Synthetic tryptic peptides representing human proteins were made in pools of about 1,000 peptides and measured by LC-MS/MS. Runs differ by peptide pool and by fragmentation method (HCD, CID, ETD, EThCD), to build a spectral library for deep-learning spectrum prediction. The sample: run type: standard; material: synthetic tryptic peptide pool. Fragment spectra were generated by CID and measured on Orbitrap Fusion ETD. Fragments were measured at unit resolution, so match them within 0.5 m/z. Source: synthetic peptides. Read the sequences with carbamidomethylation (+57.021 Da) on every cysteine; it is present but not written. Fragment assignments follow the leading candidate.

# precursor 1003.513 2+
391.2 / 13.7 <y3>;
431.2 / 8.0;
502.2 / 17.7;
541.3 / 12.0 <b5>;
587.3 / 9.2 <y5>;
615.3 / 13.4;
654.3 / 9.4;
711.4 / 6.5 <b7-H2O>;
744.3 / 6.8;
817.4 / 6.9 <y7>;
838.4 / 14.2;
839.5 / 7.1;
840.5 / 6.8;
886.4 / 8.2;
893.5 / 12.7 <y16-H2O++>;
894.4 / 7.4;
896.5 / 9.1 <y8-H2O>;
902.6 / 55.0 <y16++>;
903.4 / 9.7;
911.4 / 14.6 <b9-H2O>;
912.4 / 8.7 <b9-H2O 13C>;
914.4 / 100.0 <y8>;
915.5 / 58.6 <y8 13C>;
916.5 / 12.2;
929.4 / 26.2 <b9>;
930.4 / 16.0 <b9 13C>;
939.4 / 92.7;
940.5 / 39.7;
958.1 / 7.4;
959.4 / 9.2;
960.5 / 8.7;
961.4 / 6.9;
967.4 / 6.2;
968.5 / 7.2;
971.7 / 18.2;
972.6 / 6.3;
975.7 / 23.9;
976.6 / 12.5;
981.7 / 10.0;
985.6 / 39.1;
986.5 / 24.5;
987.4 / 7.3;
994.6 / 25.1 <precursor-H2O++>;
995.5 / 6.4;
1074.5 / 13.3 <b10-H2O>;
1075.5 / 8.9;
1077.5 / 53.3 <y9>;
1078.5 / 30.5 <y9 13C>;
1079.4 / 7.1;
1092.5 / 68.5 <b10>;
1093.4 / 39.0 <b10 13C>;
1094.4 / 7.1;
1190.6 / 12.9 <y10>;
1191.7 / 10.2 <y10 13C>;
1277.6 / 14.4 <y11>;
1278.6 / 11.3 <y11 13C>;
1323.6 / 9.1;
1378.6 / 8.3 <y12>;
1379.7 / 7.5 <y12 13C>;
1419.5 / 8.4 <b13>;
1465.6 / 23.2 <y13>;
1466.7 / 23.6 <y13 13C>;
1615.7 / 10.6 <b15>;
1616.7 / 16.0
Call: SDPQISTSLYPETPVPFK
Probability correct: 99%
Other contenders: n/a
Chemical formula: C92H140N20O30
Monoisotopic mass: 2005.0044 Da
Bond coverage: 10 of 17
Neutral mass: 2005.011 Da
Termini: one end was not made by the enzyme